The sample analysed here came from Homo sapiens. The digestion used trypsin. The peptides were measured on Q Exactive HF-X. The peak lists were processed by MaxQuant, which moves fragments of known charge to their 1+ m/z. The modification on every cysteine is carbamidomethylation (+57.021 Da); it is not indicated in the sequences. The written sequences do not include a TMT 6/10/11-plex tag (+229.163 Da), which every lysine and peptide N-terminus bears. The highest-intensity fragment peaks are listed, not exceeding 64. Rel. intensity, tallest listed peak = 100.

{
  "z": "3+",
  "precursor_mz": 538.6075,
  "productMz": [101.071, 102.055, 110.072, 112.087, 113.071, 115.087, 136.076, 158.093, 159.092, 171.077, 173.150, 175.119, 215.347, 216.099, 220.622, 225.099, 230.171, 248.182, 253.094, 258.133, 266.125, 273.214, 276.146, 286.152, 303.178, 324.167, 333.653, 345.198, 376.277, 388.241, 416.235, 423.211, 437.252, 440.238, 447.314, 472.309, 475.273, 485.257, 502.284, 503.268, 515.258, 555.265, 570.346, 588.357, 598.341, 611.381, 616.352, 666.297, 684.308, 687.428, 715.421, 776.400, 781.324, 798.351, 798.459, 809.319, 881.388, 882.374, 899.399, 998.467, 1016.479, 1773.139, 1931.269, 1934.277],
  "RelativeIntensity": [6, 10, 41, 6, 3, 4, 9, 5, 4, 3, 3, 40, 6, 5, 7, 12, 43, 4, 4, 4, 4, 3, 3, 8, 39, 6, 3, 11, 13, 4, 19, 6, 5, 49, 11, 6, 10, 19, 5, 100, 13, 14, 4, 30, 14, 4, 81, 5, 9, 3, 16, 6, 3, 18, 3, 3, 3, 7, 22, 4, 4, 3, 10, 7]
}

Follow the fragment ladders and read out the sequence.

The neutral mass is 1612.801 Da for the 3+ precursor at m/z 538.6075.

The y ions, taken from the C-terminus, build up from water plus a proton (19.018):
y1 175.119: +156.101 = R
y2 303.178: +128.059 = Q
y3 440.238: +137.060 = H
y4 555.265: +115.027 = D
y5 684.308: +129.043 = E
y6 798.351: +114.043 = N
y7 899.399: +101.048 = T
y8 998.467: +99.068 = V
Mass difference, last y ion to MH+: 615.34 = an unread stretch

b series, read from the N-terminus, starting from a proton (1.007):
b1 345.198: +344.191 = D with the terminal +229.16
b2 416.235: +71.037 = A
b3 503.268: +87.033 = S
b4 616.352: +113.084 = L/I
b5 715.421: +99.069 = V

DASLVTNEDHQR matches; calculated mass 1612.801 Da. Caveat: nothing in these steps tells L from I.

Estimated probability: 99%
Labelled peaks: 101.071 -> Imm-Q | 102.055 -> Imm-E | 110.072 -> Imm-H | 112.087 -> Imm-R-NH3 | 158.093 -> y1-NH3 | 175.119 -> y1 | 216.099 -> int(TN) | 220.622 -> y3²⁺ | 225.099 -> int(DH-CO) | 230.171 -> whole tag | 253.094 -> int(DH) | 266.125 -> int(HQ) | 286.152 -> y2-NH3 | 303.178 -> y2 | 333.653 -> y5-H2O²⁺ | 345.198 -> b1 | 388.241 -> a2 | 416.235 -> b2 | 423.211 -> y3-NH3 | 440.238 -> y3 | 475.273 -> a3 | 485.257 -> b3-H2O | 503.268 -> b3 | 555.265 -> y4 | 588.357 -> a4 | 598.341 -> b4-H2O | 616.352 -> b4 | 666.297 -> y5-H2O | 684.308 -> y5 | 687.428 -> a5 | 715.421 -> b5 | 781.324 -> y6-NH3 | 798.351 -> y6 | 798.459 -> b6-H2O | 881.388 -> y7-H2O | 882.374 -> y7-NH3 | 899.399 -> y7 | 998.467 -> y8